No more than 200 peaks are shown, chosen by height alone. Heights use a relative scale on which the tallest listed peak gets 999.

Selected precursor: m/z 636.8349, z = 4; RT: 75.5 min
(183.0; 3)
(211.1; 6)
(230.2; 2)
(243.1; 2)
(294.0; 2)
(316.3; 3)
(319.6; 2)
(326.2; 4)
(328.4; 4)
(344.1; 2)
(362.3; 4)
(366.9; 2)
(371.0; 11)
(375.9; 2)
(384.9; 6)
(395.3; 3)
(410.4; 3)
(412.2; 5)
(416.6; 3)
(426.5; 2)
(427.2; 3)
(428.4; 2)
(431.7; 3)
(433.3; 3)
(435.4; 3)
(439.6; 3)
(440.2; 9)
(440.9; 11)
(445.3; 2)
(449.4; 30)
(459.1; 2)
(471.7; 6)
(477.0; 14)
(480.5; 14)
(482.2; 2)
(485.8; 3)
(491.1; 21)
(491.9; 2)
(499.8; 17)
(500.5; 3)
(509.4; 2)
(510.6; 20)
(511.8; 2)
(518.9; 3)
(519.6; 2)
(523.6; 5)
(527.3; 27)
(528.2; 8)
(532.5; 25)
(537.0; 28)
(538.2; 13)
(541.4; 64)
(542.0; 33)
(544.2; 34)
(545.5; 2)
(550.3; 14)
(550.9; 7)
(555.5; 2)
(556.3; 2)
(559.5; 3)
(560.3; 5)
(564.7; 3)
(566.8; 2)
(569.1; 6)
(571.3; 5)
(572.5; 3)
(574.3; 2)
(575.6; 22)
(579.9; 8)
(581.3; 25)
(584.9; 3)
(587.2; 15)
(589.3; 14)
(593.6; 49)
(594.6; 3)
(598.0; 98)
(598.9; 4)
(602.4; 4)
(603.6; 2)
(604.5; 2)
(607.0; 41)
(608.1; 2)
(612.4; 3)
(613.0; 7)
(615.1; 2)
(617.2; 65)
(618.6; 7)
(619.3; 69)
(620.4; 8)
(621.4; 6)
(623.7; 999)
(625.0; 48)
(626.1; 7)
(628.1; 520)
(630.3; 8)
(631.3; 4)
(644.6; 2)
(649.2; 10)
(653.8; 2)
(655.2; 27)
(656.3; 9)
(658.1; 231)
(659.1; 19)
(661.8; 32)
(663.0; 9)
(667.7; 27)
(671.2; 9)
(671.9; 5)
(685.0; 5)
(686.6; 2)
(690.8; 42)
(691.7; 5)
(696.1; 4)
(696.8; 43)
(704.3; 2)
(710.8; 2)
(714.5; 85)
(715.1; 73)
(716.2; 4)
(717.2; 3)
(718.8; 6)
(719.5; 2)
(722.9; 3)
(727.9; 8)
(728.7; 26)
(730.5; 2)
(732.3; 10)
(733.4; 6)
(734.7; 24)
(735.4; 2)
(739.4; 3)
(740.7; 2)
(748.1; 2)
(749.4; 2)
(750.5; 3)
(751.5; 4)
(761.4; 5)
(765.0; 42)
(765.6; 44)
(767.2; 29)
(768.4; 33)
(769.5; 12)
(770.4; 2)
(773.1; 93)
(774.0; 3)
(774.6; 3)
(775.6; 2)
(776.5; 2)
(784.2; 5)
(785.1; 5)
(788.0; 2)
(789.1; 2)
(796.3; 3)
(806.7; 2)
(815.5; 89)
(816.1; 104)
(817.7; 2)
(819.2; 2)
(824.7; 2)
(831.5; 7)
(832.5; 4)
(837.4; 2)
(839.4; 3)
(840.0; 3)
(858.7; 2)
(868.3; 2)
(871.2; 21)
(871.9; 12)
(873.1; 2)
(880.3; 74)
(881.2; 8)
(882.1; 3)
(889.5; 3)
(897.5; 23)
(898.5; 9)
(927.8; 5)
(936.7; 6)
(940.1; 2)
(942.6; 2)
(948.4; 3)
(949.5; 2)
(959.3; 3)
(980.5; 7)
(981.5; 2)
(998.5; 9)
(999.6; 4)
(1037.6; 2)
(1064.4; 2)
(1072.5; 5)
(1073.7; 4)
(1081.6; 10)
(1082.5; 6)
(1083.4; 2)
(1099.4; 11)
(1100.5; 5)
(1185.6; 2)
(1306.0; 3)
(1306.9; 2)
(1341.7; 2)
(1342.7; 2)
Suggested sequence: EVDNSKIETTLEILQVTAEHFK (confidence 99%)
Elemental formula: C112H182N28O39
Calculated monoisotopic mass: 2543.3119 Da
Mass error: -0.6 ppm
Explained intensity: 23%
Cleavages seen: 9 of 21
Observed mass: 2543.310 Da
Order not shown by the fragments: E1-V2, N4-I7, L14-K22
Interpreted peaks:
m/z 537.0: y9 2+
m/z 593.6: y10 2+
m/z 658.1: y11 2+
m/z 714.5: y12 2+
m/z 765.0: y13 2+
m/z 815.5: y14 2+
m/z 544.2: y14 3+
m/z 880.3: y15 2+
m/z 734.7: y19 3+
m/z 773.1: y20 3+
m/z 527.3: b5-H2O
m/z 655.2: b6-H2O
m/z 768.4: b7-H2O
m/z 897.5: b8-H2O
m/z 607.0: b11-H2O 2+
m/z 528.2: b5-H2O M+1
m/z 656.3: b6-H2O M+1
m/z 769.5: b7-H2O M+1
m/z 898.5: b8-H2O M+1

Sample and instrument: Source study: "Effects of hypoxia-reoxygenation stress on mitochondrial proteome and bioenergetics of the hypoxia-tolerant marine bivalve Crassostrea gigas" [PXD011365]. Sample species: Magallana gigas. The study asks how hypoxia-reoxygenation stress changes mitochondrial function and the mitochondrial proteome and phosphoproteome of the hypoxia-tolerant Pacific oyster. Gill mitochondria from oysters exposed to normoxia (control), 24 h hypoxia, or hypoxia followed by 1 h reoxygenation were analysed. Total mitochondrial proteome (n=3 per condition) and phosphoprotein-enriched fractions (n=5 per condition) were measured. Sample details: material: gill mitochondria. The digest was prepared with trypsin. Fragmentation method: CID. Fragment tolerance: 0.5 m/z.